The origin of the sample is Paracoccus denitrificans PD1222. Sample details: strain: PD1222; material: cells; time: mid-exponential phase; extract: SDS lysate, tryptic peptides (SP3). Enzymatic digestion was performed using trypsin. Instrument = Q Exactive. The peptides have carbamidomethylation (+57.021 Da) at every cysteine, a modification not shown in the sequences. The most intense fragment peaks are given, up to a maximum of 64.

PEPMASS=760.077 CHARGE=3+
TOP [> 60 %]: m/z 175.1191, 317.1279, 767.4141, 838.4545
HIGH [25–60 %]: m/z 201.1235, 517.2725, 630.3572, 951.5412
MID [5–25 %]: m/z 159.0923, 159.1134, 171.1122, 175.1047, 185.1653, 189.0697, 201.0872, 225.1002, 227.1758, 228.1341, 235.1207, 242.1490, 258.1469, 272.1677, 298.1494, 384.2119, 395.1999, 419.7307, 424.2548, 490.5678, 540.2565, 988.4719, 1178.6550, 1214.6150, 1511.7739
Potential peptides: {"GMQISHFSVLNLLAHLNVER": 0.99}
Mods: none
Matched intensity: 73%
Bonds covered: 9 of 19
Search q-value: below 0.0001
Protein match: Transcriptional regulator, MarR family (Pden_2588, A1B581)
Residues: 46-65
Protein's organism: Paracoccus denitrificans
Measured neutral mass: 2277.209 Da
Stretches of unproven order: G1-M2, I4-L10, N11-L12, N17-E19
Ions assigned:
ion	m/z
y7	838.45
y6	767.41
y1	175.12
b3	317.13
y8	951.54
y4	517.27
y5	630.36
int(IS)	201.12
y7++	419.73
y10	1178.66
y6++	384.21
b2	189.07
int(LN)	228.13
int(LL)	227.18
int(QI)	242.15
int(SH)	225.10